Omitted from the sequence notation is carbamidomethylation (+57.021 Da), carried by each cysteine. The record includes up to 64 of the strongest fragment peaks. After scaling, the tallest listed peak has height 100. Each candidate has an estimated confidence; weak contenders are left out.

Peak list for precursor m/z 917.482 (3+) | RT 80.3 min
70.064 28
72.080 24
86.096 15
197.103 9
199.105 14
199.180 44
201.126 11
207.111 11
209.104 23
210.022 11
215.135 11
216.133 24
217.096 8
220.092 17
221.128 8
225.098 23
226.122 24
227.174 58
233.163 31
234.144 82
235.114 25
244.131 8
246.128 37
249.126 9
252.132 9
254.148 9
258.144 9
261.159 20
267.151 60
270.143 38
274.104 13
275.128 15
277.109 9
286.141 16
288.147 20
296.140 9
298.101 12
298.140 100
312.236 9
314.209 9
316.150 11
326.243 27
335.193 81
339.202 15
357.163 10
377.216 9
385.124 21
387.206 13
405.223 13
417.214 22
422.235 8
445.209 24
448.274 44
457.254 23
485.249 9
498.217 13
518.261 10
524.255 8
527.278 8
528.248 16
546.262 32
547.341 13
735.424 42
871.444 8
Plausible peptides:
1. PAEFTPAVHASLDKFFSAVSTVLTSK (prob. 0.90)
Modified residues: none | Molecular formula: C127H196N30O38 | Share of listed intensity explained: 49% | Precursor neutral mass: 2749.424 Da | Residues whose order the peaks leave open: P1-E3, P6-V19, S20-T21, S25-K26
What each peak is:
70.064 28 immonium P
72.080 24 immonium V
86.096 15 immonium L/I
197.103 9 ?
199.105 14 ?
199.180 44 ?
201.126 11 ?
207.111 11 ?
209.104 23 int(HA)
210.022 11 ?
215.135 11 ?
216.133 24 y2-H2O
217.096 8 ?
220.092 17 ?
221.128 8 ?
225.098 23 ?
226.122 24 ?
227.174 58 ?
233.163 31 ?
234.144 82 y2
235.114 25 ?
244.131 8 int(DK)
246.128 37 ?
249.126 9 ?
252.132 9 ?
254.148 9 ?
258.144 9 int(SAV)
261.159 20 ?
267.151 60 ?
270.143 38 a3
274.104 13 ?
275.128 15 ?
277.109 9 ?
286.141 16 ?
288.147 20 ?
296.140 9 ?
298.101 12 ?
298.140 100 b3
312.236 9 ?
314.209 9 int(TVL)
316.150 11 int(SLD)
326.243 27 ?
335.193 81 y3
339.202 15 ?
357.163 10 ?
377.216 9 ?
385.124 21 ?
387.206 13 ?
405.223 13 int(PAVH)
417.214 22 a4
422.235 8 ?
445.209 24 b4
448.274 44 y4
457.254 23 ?
485.249 9 ?
498.217 13 ?
518.261 10 a5
524.255 8 ?
527.278 8 ?
528.248 16 b5-H2O
546.262 32 b5
547.341 13 y5
735.424 42 y7
871.444 8 b16-NH3++

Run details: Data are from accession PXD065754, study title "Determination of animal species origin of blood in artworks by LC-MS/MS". Recorded for this sample: extract: tryptic peptide digest. Digestion of the proteins employed trypsin. The mass spectrometer used for acquisition was timsTOF HT.